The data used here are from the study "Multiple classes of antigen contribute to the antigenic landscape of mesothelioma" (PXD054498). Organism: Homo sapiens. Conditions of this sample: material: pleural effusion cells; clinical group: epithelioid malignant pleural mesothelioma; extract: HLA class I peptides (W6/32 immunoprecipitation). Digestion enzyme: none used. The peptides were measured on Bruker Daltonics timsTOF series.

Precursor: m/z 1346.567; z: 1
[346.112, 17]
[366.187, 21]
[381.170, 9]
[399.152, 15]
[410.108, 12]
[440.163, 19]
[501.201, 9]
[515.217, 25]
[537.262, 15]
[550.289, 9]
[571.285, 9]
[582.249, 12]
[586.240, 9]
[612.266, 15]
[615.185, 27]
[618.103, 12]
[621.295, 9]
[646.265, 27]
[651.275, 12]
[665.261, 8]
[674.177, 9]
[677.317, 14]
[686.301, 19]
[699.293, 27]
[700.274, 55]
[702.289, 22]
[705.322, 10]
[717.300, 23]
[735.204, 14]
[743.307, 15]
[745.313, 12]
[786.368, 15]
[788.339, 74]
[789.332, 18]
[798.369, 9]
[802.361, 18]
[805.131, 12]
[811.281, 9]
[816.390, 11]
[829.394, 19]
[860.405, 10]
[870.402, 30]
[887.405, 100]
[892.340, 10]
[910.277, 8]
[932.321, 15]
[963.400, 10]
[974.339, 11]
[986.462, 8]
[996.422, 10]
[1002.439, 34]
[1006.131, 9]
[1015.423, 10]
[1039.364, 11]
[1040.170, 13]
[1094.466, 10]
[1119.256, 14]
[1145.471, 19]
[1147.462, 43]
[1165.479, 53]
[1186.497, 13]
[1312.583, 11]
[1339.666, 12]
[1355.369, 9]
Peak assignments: 646.27 b6, 699.29 b7-H2O, 700.27 b7-NH3, 717.30 b7, 788.34 b8, 789.33 b8 iso1, 870.40 b9-NH3, 887.41 b9, 1002.44 b10, 1015.42 y9, 1147.46 b11-H2O, 1165.48 b11
Peptide candidates: {"TTEDAQAAVDYY": "99%"}
Modifications: none
Explained intensity: 42%
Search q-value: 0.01
Species: Homo sapiens